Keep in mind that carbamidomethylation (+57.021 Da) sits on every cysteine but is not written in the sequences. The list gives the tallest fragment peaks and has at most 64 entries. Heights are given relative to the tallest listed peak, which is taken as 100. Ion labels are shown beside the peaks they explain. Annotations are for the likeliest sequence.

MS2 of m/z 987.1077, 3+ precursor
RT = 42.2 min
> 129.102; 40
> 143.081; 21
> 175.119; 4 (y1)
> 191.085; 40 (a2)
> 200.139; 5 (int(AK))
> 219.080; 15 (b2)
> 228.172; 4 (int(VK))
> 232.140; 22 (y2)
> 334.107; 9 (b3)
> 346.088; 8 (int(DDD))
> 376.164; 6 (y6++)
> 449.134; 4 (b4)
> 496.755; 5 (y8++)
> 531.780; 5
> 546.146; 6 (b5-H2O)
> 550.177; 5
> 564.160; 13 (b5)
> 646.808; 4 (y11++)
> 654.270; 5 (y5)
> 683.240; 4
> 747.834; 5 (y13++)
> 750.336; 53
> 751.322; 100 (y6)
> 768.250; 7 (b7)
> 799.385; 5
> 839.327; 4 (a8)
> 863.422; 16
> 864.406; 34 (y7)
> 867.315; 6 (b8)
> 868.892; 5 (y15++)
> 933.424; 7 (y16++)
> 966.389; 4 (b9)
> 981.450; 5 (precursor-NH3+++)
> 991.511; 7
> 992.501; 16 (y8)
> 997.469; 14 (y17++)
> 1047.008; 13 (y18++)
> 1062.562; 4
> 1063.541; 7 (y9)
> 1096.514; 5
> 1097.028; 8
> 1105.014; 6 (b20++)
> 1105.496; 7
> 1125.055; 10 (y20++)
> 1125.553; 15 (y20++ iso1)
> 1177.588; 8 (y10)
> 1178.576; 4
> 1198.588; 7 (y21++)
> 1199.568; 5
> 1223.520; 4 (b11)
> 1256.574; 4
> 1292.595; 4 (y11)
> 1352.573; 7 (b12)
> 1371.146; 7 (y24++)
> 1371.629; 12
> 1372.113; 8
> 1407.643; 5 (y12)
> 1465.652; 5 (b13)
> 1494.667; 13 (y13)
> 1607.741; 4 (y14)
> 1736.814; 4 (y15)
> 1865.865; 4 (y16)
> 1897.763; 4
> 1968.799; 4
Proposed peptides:
1) SMDDDFGVVKEEISDDNAKLPCFN[Deamidated]GR	0.98
Error: +0.0 ppm
Matched intensity: 69%
Cleavages seen: 22 of 25
From protein: Segment polarity protein dishevelled homolog DVL-3 (DVL3, Q92997)
Measured neutral mass: 2958.301 Da
Residues whose order the peaks leave open: S1-M2, C22-N24

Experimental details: The sample originates from Homo sapiens. Digested with trypsin. Fragmentation technique: HCD.